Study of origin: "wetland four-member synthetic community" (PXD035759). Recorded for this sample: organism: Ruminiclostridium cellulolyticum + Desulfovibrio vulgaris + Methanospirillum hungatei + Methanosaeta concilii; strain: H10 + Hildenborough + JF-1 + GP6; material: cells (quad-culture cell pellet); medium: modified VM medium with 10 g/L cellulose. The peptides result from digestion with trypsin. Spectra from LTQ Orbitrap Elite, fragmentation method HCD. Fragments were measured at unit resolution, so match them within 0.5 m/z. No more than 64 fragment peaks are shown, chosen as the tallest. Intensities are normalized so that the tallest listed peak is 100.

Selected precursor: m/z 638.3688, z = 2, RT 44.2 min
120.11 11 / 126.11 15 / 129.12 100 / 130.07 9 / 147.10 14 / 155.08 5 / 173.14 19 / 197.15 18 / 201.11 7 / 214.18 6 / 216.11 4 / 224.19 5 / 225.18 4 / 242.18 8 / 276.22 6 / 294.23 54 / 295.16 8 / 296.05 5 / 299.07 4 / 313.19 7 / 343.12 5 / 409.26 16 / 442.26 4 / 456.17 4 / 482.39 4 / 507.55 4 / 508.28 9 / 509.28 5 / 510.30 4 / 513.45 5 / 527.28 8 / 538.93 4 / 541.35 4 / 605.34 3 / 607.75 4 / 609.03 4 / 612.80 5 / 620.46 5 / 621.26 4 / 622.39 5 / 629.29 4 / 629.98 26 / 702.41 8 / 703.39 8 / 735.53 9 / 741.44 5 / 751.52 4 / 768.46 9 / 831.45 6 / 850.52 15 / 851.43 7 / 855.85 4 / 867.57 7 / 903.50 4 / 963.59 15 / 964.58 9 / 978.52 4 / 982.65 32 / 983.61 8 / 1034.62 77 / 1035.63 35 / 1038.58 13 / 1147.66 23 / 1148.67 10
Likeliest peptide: KIALDNIVDFK (very high, 99%)
Mods: none
Theoretical neutral mass: 1274.7234 Da
Explained intensity: 66%
Cleavages seen: 9 of 10
Protein match: PpiC-type peptidyl-prolyl cis-trans isomerase (Ccel_0751, B8I7X2)
Protein positions: 89-99
Species: Ruminiclostridium cellulolyticum
Identified fragments:
120.11 11 [imm(F)] / 126.11 15 [n/a] / 129.12 100 [y_1-18] / 130.07 9 [n/a] / 147.10 14 [y_1] / 155.08 5 [n/a] / 173.14 19 [n/a] / 197.15 18 [n/a] / 201.11 7 [n/a] / 214.18 6 [a_2] / 216.11 4 [n/a] / 224.19 5 [b_2-18] / 225.18 4 [n/a] / 242.18 8 [b_2] / 276.22 6 [y_2-18] / 294.23 54 [y_2] / 295.16 8 [n/a] / 296.05 5 [n/a] / 299.07 4 [n/a] / 313.19 7 [b_3] / 343.12 5 [n/a] / 409.26 16 [y_3] / 442.26 4 [n/a] / 456.17 4 [n/a] / 482.39 4 [y_8^2+] / 507.55 4 [n/a] / 508.28 9 [y_4] / 509.28 5 [n/a] / 510.30 4 [n/a] / 513.45 5 [a_5] / 527.28 8 [n/a] / 538.93 4 [n/a] / 541.35 4 [b_5] / 605.34 3 [n/a] / 607.75 4 [n/a] / 609.03 4 [n/a] / 612.80 5 [n/a] / 620.46 5 [n/a] / 621.26 4 [n/a] / 622.39 5 [n/a] / 629.29 4 [n/a] / 629.98 26 [n/a] / 702.41 8 [n/a] / 703.39 8 [n/a] / 735.53 9 [y_6] / 741.44 5 [n/a] / 751.52 4 [b_7-17] / 768.46 9 [b_7] / 831.45 6 [n/a] / 850.52 15 [y_7] / 851.43 7 [y_7 M+1] / 855.85 4 [n/a] / 867.57 7 [b_8] / 903.50 4 [n/a] / 963.59 15 [y_8] / 964.58 9 [n/a] / 978.52 4 [n/a] / 982.65 32 [b_9] / 983.61 8 [b_9 M+1] / 1034.62 77 [y_9] / 1035.63 35 [y_9 M+1] / 1038.58 13 [n/a] / 1147.66 23 [y_10] / 1148.67 10 [y_10 M+1]